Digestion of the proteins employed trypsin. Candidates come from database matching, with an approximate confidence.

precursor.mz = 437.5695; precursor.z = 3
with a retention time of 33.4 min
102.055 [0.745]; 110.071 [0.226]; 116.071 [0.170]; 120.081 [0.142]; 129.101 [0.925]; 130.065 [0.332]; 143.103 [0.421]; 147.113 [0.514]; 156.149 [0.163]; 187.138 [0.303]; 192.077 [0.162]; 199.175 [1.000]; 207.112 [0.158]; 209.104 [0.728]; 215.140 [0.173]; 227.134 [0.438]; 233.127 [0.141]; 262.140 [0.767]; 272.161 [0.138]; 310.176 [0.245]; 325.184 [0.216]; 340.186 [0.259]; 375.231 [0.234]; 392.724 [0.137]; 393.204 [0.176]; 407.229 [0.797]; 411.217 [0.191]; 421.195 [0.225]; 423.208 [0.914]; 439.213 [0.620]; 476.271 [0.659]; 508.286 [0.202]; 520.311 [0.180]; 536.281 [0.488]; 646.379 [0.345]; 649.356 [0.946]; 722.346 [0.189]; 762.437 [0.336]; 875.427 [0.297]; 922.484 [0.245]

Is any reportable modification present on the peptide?
No modification to report.

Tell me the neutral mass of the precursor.
It comes to 1309.687 Da, via (m/z − 1.00728) × 3.

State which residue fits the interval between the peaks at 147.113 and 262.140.
Between the peaks lies a gap of 115.027, matching aspartate (D), for which the residue mass is 115.027.

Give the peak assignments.
147.113: y1 +K; 262.140: y2 +D; 476.271: y4 +TL; 646.379: y6 +GL; 209.104: b2 +AH; 536.281: b5 +VDL; 722.346: b7 +EG; 129.101: y1-H2O; 508.286: a5; 272.161: int. GLT; 102.055: Imm-E; 110.071: Imm-H

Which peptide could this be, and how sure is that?
AHVDLEGLTLDK [almost certain]
Probably mixed in: ILEIPYK (2+), giving 310.176: y2; 407.229: y3; 520.311: y4; 649.356: y5; 762.437: y6